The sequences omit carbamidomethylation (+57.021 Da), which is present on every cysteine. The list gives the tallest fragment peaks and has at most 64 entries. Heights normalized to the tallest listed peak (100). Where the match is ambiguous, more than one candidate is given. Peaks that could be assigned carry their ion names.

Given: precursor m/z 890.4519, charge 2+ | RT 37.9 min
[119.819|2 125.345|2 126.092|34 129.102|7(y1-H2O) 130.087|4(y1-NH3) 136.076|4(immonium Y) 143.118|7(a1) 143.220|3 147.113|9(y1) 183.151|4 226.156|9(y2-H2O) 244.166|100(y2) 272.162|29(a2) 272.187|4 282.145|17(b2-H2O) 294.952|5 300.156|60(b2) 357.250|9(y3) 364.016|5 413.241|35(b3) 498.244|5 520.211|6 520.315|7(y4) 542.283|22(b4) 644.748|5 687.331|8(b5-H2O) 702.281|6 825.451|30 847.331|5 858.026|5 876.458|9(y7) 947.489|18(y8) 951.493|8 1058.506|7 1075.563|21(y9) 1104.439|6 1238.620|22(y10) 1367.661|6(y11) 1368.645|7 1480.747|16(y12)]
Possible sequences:
* [+42.0106]-KELEYQANNQYIPK: very likely
Elemental formula: C80H122N20O26
Monoisotopic mass: 1778.8839 Da
Protein match: UDP-glucuronic acid decarboxylase 1 (UXS1, Q8NBZ7)
Position in protein: 393-406
Species: Homo sapiens
Stretches of unproven order: K1-E2, N8-Q10

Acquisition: The sample material stems from Homo sapiens. The protease used was trypsin. Acquired with HCD fragmentation.